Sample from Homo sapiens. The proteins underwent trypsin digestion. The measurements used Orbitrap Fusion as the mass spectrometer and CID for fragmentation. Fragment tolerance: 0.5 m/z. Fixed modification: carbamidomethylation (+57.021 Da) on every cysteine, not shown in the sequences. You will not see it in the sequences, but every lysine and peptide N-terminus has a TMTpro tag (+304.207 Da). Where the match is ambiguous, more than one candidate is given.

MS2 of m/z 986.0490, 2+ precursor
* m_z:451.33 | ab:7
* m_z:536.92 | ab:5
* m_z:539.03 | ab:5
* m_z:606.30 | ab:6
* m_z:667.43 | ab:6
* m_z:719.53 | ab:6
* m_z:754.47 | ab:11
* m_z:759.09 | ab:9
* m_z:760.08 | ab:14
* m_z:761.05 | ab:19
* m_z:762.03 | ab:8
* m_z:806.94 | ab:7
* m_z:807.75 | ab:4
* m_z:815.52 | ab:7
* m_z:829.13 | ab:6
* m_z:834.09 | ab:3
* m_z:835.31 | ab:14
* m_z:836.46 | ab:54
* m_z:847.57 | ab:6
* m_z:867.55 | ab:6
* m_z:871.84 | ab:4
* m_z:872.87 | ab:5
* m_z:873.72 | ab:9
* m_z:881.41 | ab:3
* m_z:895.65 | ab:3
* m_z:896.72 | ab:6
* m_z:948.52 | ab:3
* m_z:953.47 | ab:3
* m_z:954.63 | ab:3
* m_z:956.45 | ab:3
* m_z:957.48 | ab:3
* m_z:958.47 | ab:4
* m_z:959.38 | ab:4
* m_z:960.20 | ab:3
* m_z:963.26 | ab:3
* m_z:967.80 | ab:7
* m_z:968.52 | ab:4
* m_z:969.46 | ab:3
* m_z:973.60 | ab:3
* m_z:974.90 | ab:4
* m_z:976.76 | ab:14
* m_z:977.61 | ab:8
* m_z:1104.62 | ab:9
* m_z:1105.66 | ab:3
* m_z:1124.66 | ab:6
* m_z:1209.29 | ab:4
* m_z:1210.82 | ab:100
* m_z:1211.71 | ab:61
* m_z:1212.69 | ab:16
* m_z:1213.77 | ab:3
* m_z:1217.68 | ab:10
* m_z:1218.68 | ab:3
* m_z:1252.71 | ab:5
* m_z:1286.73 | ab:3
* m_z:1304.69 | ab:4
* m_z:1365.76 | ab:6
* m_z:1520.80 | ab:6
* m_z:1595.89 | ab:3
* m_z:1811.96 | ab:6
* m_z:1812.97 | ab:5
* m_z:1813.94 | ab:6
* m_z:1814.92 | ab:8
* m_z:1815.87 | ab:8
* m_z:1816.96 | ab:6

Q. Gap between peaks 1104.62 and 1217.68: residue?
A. Delta = 113.06; match: leucine or isoleucine (L/I) (residue mass 113.08).

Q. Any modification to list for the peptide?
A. No, none to report.

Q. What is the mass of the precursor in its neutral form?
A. Evaluating 2 × (m/z − 1.00728) gives 1970.083 Da.

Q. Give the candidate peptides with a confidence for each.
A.
- ATELQEQLSSEK (prob. 99%)

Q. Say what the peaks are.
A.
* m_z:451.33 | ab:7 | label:y1
* m_z:536.92 | ab:5 | label:?
* m_z:539.03 | ab:5 | label:?
* m_z:606.30 | ab:6 | label:b3
* m_z:667.43 | ab:6 | label:y3
* m_z:719.53 | ab:6 | label:b4
* m_z:754.47 | ab:11 | label:y4
* m_z:759.09 | ab:9 | label:?
* m_z:760.08 | ab:14 | label:?
* m_z:761.05 | ab:19 | label:?
* m_z:762.03 | ab:8 | label:?
* m_z:806.94 | ab:7 | label:?
* m_z:807.75 | ab:4 | label:?
* m_z:815.52 | ab:7 | label:?
* m_z:829.13 | ab:6 | label:?
* m_z:834.09 | ab:3 | label:?
* m_z:835.31 | ab:14 | label:?
* m_z:836.46 | ab:54 | label:?
* m_z:847.57 | ab:6 | label:b5
* m_z:867.55 | ab:6 | label:y5
* m_z:871.84 | ab:4 | label:?
* m_z:872.87 | ab:5 | label:?
* m_z:873.72 | ab:9 | label:?
* m_z:881.41 | ab:3 | label:?
* m_z:895.65 | ab:3 | label:?
* m_z:896.72 | ab:6 | label:?
* m_z:948.52 | ab:3 | label:?
* m_z:953.47 | ab:3 | label:?
* m_z:954.63 | ab:3 | label:?
* m_z:956.45 | ab:3 | label:?
* m_z:957.48 | ab:3 | label:?
* m_z:958.47 | ab:4 | label:b6-H2O
* m_z:959.38 | ab:4 | label:?
* m_z:960.20 | ab:3 | label:?
* m_z:963.26 | ab:3 | label:?
* m_z:967.80 | ab:7 | label:?
* m_z:968.52 | ab:4 | label:?
* m_z:969.46 | ab:3 | label:?
* m_z:973.60 | ab:3 | label:?
* m_z:974.90 | ab:4 | label:?
* m_z:976.76 | ab:14 | label:?
* m_z:977.61 | ab:8 | label:?
* m_z:1104.62 | ab:9 | label:b7
* m_z:1105.66 | ab:3 | label:b7+i
* m_z:1124.66 | ab:6 | label:y7
* m_z:1209.29 | ab:4 | label:?
* m_z:1210.82 | ab:100 | label:?
* m_z:1211.71 | ab:61 | label:?
* m_z:1212.69 | ab:16 | label:?
* m_z:1213.77 | ab:3 | label:?
* m_z:1217.68 | ab:10 | label:b8
* m_z:1218.68 | ab:3 | label:b8+i
* m_z:1252.71 | ab:5 | label:y8
* m_z:1286.73 | ab:3 | label:b9-H2O
* m_z:1304.69 | ab:4 | label:b9
* m_z:1365.76 | ab:6 | label:y9
* m_z:1520.80 | ab:6 | label:b11
* m_z:1595.89 | ab:3 | label:y11
* m_z:1811.96 | ab:6 | label:?
* m_z:1812.97 | ab:5 | label:?
* m_z:1813.94 | ab:6 | label:?
* m_z:1814.92 | ab:8 | label:?
* m_z:1815.87 | ab:8 | label:?
* m_z:1816.96 | ab:6 | label:?

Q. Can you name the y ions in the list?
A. y1, y3, y4, y5, y7, y8, y9 and y11.